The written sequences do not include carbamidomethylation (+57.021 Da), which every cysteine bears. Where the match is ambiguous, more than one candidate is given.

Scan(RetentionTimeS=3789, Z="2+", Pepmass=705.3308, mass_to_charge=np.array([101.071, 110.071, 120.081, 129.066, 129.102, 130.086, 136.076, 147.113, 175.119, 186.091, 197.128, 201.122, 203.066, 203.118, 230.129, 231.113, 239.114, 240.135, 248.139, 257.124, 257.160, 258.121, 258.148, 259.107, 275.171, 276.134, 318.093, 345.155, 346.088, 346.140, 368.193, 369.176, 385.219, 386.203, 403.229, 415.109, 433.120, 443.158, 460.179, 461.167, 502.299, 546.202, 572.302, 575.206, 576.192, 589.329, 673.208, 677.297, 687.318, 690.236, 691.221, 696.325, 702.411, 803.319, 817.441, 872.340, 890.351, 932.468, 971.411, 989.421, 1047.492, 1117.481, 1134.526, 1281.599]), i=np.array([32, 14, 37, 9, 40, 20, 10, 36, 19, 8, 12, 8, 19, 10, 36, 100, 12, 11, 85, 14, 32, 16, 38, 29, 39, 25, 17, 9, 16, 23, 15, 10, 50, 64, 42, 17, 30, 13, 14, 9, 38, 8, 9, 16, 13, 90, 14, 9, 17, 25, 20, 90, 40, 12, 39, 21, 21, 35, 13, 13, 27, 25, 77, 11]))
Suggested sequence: QFSDDDLSVQQK
P(correct): 0.99
Other candidates: none
Elemental formula: C59H92N16O24
Error: +0.0 ppm
Bond coverage: 11 of 11
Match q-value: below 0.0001
Measured neutral mass: 1408.647 Da
Interpreted peaks:
101.07,a(1)
120.08,immonium F
129.10,y(1)-H2O
130.09,y(1)-NH3
147.11,y(1)
201.12,internal LS
203.07,internal SD
248.14,a(2)
257.12,internal QQ
257.16,y(2)-H2O
258.12,b(2)-H2O
258.15,y(2)-NH3
259.11,b(2)-NH3
275.17,y(2)
276.13,b(2)
318.09,internal SDD
345.16,b(3)-H2O
346.09,internal DDD
346.14,b(3)-NH3
385.22,y(3)-H2O
386.20,y(3)-NH3
403.23,y(3)
433.12,internal SDDD
460.18,b(4)-H2O
461.17,b(4)-NH3
502.30,y(4)
572.30,y(5)-NH3
575.21,b(5)-H2O
576.19,b(5)-NH3
589.33,y(5)
690.24,b(6)-H2O
691.22,b(6)-NH3
696.33,parent-H2O^2
702.41,y(6)
803.32,b(7)-H2O
817.44,y(7)
890.35,b(8)-H2O
932.47,y(8)
989.42,b(9)-H2O
1047.49,y(9)
1117.48,b(10)-H2O
1134.53,y(10)
1281.60,y(11)

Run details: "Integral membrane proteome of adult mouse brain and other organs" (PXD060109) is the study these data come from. Species of origin: Mus musculus. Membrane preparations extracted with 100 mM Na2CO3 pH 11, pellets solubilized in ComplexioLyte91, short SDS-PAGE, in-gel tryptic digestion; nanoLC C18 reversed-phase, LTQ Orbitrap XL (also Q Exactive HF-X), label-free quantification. Recorded for this sample: genotype: wild type; material: bladder; extract: integral membrane fraction (carbonate-extracted); time: adult. Enzyme used for proteolysis: trypsin.